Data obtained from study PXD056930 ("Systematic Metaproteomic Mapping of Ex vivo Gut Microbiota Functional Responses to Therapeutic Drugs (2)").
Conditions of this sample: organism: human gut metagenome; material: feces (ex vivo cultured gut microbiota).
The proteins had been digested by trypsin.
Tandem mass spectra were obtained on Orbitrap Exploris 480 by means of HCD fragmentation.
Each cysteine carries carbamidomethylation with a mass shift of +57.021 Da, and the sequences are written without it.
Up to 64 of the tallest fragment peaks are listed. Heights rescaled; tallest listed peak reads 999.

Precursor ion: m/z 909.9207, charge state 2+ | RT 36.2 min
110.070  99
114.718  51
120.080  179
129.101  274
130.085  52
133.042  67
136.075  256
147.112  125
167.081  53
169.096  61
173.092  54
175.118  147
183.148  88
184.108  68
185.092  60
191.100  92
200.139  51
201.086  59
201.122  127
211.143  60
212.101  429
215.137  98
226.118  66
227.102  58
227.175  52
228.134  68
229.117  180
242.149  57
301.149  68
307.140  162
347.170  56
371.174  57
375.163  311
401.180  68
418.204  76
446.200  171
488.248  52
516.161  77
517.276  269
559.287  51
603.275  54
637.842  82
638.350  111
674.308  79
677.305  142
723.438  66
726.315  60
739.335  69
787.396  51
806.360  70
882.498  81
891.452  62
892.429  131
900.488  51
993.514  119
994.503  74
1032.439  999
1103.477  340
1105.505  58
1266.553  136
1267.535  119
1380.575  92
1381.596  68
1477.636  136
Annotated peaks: y1+ +K at 147.11; y2+ +C at 307.14; y4+ +PI at 517.28; y5+ +C at 677.31; y8+ +PEE at 1032.44; y9+ +A at 1103.48; y10+ +Y at 1266.55; y11+ +N at 1380.58; y12+ +P at 1477.64; b2+ +LD at 229.12; b7+ at 787.40; y1-H2O+ at 129.10; y1-NH3+ at 130.09; b12-H2O+ at 1381.60; a2+ at 201.12; int. AP at 169.10; int. LP-CO at 183.15; int. PN-CO at 184.11; int. LP at 211.14; int. PN at 212.10; int. PE at 227.10; int. CPI at 371.17; int. PNY at 375.16; int. PNYA at 446.20; int. LPNY at 488.25; imm. C(cam) at 133.04; imm. Y at 136.08
First choice: LDLPNYAPEECPICK
Match probability: 99%
Error: -3.3 ppm
Bonds covered: 10 of 14
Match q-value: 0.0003